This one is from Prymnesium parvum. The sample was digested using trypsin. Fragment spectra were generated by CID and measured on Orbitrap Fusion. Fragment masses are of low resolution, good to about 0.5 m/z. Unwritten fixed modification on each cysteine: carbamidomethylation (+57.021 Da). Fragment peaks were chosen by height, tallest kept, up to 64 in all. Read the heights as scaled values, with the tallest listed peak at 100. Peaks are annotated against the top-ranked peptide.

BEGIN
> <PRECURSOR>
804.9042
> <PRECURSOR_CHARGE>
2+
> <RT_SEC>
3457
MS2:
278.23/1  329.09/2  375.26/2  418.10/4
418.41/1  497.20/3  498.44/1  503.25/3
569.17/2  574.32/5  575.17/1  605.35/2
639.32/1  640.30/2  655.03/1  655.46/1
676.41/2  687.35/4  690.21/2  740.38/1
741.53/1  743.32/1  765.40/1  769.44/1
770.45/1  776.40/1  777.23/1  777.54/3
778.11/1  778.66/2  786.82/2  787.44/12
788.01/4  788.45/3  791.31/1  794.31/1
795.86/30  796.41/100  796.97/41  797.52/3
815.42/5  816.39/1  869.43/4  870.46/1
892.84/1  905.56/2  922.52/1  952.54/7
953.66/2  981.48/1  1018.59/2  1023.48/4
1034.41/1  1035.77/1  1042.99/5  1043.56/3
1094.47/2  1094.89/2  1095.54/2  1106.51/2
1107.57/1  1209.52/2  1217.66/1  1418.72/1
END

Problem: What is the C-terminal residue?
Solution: That is arginine (R).

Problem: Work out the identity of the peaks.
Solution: 795.86 parent-H2O²⁺, 952.54 y8, 815.42 y7, 574.32 y5, 1023.48 y9, 687.35 y6, 497.20 b5-H2O, 503.25 y4, 375.26 y3, 1209.52 y11, 1094.47 y10, 640.30 b7-NH3, 953.66 y8+i, 575.17 y5+i, 816.39 y7+i

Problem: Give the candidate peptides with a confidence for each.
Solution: QTAVDAAHQLAQAER (99%)